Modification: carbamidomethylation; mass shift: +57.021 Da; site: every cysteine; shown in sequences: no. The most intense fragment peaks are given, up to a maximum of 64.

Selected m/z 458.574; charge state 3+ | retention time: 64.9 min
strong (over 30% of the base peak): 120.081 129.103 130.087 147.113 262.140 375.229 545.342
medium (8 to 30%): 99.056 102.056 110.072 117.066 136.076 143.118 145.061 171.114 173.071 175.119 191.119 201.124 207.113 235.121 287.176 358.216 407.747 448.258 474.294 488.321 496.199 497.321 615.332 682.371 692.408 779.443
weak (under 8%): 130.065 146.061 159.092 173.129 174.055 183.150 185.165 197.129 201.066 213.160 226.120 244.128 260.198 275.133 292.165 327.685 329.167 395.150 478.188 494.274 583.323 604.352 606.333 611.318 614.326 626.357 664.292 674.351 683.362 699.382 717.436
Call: PHCTVSFGLLSR - very high, 99%
Modifications: only the fixed ones | Molecular formula: C60H96N18O17S | Calculated monoisotopic mass: 1372.6922 Da | Intensity explained: 28% | Bonds covered: 8 of 11 | Protein match: WD repeat-containing protein 7 (WDR7, Q9Y4E6) | Protein positions: 829-840 | Observed mass: 1372.700 Da | Order not shown by the fragments: P1-H2, L9-S11
Fragment ions: 120.08 is imm(F), 545.34 is y5+, 175.12 is y1+, 235.12 is b2+, 779.44 is y7+, 110.07 is imm(H), 488.32 is y4+, 692.41 is y6+, 496.20 is b4+, 478.19 is b4-H2O+, 664.29 is b6-H2O+, 395.15 is b3+

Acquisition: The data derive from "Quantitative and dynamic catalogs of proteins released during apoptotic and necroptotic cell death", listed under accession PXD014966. This sample is of Homo sapiens origin. Digested with trypsin. The data were collected using HCD fragmentation.